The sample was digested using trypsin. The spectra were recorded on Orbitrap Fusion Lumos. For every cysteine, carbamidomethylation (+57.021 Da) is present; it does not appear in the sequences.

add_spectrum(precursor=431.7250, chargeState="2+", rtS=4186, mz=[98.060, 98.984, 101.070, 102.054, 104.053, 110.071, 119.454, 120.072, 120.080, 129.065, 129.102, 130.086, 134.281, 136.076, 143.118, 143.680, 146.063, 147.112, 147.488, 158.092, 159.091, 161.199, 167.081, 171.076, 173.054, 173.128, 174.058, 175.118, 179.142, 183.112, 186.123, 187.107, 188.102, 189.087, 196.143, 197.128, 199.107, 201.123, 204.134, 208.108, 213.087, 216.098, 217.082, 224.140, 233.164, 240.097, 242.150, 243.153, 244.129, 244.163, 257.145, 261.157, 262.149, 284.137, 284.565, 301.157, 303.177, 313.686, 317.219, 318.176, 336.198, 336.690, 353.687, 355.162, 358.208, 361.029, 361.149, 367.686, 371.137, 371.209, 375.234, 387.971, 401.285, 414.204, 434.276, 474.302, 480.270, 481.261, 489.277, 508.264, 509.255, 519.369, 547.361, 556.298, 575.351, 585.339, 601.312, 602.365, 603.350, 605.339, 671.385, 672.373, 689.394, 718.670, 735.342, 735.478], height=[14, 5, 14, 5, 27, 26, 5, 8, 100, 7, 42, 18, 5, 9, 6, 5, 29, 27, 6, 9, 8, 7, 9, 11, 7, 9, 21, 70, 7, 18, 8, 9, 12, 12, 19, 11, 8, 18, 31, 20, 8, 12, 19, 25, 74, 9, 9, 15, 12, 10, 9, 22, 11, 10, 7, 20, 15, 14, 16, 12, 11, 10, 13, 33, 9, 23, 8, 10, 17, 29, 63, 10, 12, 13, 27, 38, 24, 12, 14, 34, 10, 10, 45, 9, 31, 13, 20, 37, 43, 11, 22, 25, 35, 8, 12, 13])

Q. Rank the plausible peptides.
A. (+42.01)-MNTVLSR (prob. 99%)

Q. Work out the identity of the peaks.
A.
ion	m/z
immonium M	104.053
a1	146.063
y1-NH3	158.092
b1	174.058
y1	175.118
y2	262.149
y6-H2O(2+)	336.198
y6-NH3(2+)	336.690
y3-NH3	358.208
a3	361.149
b3-H2O	371.137
y3	375.234
y4	474.302
y5	575.351
y6-H2O	671.385
y6-NH3	672.373
y6	689.394

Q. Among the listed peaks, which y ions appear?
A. y1, y2, y3, y4, y5 and y6.

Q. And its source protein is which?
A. Signal peptidase complex subunit 3 (SPCS3, P61009), residues 1 to 7.

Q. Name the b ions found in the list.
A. b1.